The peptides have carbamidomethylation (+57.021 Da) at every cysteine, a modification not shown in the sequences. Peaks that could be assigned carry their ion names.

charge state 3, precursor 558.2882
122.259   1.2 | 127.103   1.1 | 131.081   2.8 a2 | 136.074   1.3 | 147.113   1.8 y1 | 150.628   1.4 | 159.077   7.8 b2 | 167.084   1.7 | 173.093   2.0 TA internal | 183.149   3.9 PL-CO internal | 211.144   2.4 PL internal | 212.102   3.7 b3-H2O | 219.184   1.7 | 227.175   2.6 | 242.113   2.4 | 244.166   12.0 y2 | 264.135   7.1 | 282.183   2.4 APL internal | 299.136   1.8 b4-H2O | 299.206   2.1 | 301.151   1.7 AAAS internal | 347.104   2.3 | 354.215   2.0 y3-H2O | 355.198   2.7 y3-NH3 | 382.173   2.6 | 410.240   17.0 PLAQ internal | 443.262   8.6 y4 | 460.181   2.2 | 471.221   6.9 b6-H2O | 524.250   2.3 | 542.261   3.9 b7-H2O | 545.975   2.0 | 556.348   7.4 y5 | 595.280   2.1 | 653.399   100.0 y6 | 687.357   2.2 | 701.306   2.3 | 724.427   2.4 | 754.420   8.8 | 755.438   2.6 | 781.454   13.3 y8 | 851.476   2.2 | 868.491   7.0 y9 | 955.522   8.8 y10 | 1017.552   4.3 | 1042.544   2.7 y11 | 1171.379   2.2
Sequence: ASASTAAASSSGAPLAQPK (99%)
Modified residues: none; Theoretical neutral mass: 1671.8428 Da; Error: -0.0 ppm; Bonds covered: 10 of 18; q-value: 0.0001

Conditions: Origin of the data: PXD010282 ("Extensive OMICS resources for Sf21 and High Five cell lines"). Organisms in this study: Spodoptera frugiperda and Trichoplusia ni. Recorded for this sample: strain: High Five; material: cells; extract: tryptic peptides, high pH reversed-phase prefractionated; method: MaxQuant Andromeda peak list, HCD FTMS. Proteins were cut into peptides with trypsin. Note that fragments of known charge are reported as if singly charged.